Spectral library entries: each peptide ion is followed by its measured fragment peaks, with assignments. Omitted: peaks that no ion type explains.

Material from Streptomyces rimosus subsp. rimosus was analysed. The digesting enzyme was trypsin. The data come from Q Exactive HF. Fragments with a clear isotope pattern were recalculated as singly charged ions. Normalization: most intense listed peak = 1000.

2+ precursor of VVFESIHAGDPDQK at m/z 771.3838
110.072 ... 289 (immonium H)
120.081 ... 171 (immonium F)
129.103 ... 155 (y1-H2O)
130.087 ... 88 (y1-NH3)
147.113 ... 168 (y1)
171.150 ... 486 (a2)
199.145 ... 312 (b2)
257.161 ... 190 (y2-H2O)
258.146 ... 358 (y2-NH3)
275.172 ... 355 (y2)
341.147 ... 109 (int(PDQ))
346.213 ... 89 (b3)
364.150 ... 96 (int(FES))
381.152 ... 295 (int(HAGD))
487.253 ... 1000 (y4)
659.302 ... 175 (y6)
730.340 ... 247 (y7)
812.432 ... 113 (b7)
867.398 ... 398 (y8)
883.471 ... 102 (b8)
1055.520 ... 370 (b10)
1067.510 ... 181 (y10)
1267.605 ... 134 (b12)
1343.627 ... 141 (y12)
1541.768 ... 477 (prec)
Confidence in the match: 99%

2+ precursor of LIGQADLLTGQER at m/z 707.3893
101.072 ... 138 (immonium Q)
158.093 ... 64 (y1-NH3)
175.120 ... 334 (y1)
199.181 ... 779 (a2)
227.176 ... 264 (b2)
257.126 ... 66 (int(GQA))
287.135 ... 63 (y2-NH3)
299.173 ... 71 (int(IGQ))
489.243 ... 169 (y4)
590.289 ... 431 (y5)
703.377 ... 397 (y6)
816.458 ... 374 (y7)
931.489 ... 468 (y8)
1002.525 ... 614 (y9)
1130.594 ... 65 (y10)
1170.589 ... 72 (y11-NH3)
1187.604 ... 1000 (y11)
Confidence in the match: 99%